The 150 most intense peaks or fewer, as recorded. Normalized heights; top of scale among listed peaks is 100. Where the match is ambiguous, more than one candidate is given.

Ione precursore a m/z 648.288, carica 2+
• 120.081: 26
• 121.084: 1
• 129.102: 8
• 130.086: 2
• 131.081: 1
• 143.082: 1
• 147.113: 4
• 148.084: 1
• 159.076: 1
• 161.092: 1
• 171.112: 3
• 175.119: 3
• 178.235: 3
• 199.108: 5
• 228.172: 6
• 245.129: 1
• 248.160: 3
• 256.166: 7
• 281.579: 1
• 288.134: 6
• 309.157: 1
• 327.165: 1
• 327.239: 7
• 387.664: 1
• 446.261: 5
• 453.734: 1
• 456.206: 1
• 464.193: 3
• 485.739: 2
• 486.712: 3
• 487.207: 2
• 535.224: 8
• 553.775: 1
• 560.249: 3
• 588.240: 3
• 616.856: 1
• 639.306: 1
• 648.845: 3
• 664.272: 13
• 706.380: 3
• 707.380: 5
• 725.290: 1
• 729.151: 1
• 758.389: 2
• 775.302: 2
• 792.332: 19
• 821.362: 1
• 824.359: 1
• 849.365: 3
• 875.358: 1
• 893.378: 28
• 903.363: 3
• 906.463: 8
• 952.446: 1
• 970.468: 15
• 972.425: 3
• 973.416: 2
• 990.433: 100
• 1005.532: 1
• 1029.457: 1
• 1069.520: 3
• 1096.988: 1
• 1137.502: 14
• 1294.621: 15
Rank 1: GTFPTQEAC(+57.02)ER - firm, 99%
Molecular formula: C53H82N16O20S
Calculated mass: 1294.5612 Da
Share of listed intensity explained: 67%
Protein: Hemolin (LOC113507179, A0A7E5WY89)
Position in protein: 2125-2135
Taxon: Trichoplusia ni
Neutral mass: 1294.561 Da
Order not fixed by the main ion series: G1-T2, C9-E10
Ions assigned: y8 990.433, y7 893.378, immonium F 120.081, y6 792.332, y9 1137.502, y5 664.272, y4 535.224, b3-H2O 288.134, internal-PT 199.108, internal-PT-CO 171.112, y8-H2O 972.425, y3 464.193, y8-H2O^2+ 486.712, y1 175.119, y9-H2O^2+ 560.249, y6-NH3 775.302, y8-NH3 973.416, y8-NH3^2+ 487.207, internal-PTQ 327.165, a2 131.081, immonium F isotope 121.084, y7-H2O 875.358, y6-H2O^2+ 387.664, b2 159.076, internal-PTQ-H2O 309.157, internal-PTQE 456.206, internal-FP 245.129

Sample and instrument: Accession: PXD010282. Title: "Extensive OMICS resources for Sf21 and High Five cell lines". Species listed for the study: Spodoptera frugiperda and Trichoplusia ni. Experimental condition: strain: High Five; material: cells; extract: tryptic peptides, high pH reversed-phase prefractionated; method: MaxQuant Andromeda peak list, HCD FTMS. The protein sample was treated with trypsin for digestion. The peak lists were processed by MaxQuant, which moves fragments of known charge to their 1+ m/z.